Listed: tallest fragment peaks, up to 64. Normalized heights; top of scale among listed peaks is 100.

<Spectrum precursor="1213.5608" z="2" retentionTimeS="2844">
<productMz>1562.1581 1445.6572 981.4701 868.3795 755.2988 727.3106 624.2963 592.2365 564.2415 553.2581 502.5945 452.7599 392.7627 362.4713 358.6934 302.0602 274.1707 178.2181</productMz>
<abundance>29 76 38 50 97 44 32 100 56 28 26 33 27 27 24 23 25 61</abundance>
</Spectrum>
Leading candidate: [Gln->pyro-Glu]-QDDLHYLISGLGDYTQAEGGYK
Confidence: probable
Modified residues: cyclisation to pyroglutamate on the N-terminus
Chemical formula: C108H156N26O38
Calculated mass: 2425.1074 Da
Mass error: -0.1 ppm
Intensity explained: 60%
Bond coverage: 6 of 21
Species: Flavobacterium johnsoniae
Observed mass: 2425.107 Da
Order not shown by the fragments: Q1-H5, S9-Q16, E18-K22
Assigned peaks:
553.2581 y5
624.2963 y6
1445.6572 y14
592.2365 b5
755.2988 b6
868.3795 b7
981.4701 b8
564.2415 a5

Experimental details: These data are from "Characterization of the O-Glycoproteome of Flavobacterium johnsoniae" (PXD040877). The sample is from Flavobacterium johnsoniae UW101. Conditions of this sample: strain: UW101; extract: SDS-PAGE gel bands, trypsin digest. Cleavage enzyme: trypsin. The spectra were recorded on Orbitrap Fusion Lumos.